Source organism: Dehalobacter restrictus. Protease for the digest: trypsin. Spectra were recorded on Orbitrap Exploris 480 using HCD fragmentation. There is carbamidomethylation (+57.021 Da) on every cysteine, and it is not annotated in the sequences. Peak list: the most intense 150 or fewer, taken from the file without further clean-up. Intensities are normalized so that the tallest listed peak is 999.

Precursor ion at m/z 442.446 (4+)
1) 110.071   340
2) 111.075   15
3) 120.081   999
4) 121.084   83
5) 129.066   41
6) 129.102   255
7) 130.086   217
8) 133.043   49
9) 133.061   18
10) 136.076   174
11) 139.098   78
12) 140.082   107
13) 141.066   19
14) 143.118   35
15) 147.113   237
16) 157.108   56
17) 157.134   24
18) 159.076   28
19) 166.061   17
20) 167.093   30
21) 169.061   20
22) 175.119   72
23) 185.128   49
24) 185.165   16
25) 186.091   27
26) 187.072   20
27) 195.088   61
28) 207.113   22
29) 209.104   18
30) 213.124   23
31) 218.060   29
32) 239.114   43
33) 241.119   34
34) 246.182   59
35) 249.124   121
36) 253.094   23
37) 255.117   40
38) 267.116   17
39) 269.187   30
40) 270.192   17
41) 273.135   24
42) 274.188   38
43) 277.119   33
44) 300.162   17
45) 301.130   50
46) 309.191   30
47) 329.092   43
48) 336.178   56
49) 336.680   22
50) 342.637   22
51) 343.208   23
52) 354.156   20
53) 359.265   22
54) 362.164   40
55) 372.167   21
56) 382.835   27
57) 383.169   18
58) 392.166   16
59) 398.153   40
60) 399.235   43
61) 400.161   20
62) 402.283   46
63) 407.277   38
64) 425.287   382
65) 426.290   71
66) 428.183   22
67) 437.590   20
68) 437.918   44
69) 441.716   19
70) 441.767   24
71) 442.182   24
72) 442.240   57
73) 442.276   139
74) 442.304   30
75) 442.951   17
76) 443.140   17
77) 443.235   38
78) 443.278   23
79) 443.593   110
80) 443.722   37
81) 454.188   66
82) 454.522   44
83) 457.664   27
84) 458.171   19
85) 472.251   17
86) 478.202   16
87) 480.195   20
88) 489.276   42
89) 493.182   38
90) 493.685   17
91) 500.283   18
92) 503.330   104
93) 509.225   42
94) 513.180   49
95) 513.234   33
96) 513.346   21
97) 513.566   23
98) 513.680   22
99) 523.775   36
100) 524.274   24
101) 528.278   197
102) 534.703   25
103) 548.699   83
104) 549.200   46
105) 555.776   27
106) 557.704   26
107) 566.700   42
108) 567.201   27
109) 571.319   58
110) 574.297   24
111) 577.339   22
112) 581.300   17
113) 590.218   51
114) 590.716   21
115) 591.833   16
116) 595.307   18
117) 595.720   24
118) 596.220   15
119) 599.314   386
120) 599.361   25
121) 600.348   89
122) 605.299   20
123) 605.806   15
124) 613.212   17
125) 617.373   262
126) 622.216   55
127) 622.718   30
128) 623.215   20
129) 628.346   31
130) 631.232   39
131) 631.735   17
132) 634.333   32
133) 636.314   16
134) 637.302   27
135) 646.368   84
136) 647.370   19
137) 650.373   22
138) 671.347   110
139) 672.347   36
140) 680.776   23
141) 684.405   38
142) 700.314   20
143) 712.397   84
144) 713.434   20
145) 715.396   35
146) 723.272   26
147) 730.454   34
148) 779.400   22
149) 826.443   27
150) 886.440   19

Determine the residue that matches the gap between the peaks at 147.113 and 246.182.
The match is valine (V): gap 99.069, residue mass 99.068.

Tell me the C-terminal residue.
K (lysine).

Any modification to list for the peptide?
The answer is yes: oxidation on M12.

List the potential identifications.
FEGCYHGHSDAM(ox)LVK
Assignment confidence: 99%
Competing matches: n/a

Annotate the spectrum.
110.071 = H immonium, 111.075 = H immonium iso1, 120.081 = F immonium, 121.084 = F immonium iso1, 129.102 = y(1)-H2O, 130.086 = y(1)-NH3, 133.043 = C(cam) immonium, 136.076 = Y immonium, 147.113 = y(1), 246.182 = y(2), 249.124 = a(2), 277.119 = b(2), 359.265 = y(3), 442.304 = y(4)-CH4SO, 489.276 = y(4)-NH3, 523.775 = y(10)-CH4SO 2+, 524.274 = y(10)-CH4SO 2+ iso1, 555.776 = y(10) 2+, 577.339 = y(5), 595.720 = b(10) 2+, 596.220 = b(10) 2+ iso1, 637.302 = y(11) 2+, 715.396 = y(7)-CH4SO, 779.400 = y(7)

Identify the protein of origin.
Glutamate-1-semialdehyde 2,1-aminomutase (hemL, A0A857DP79), residues 137 to 151.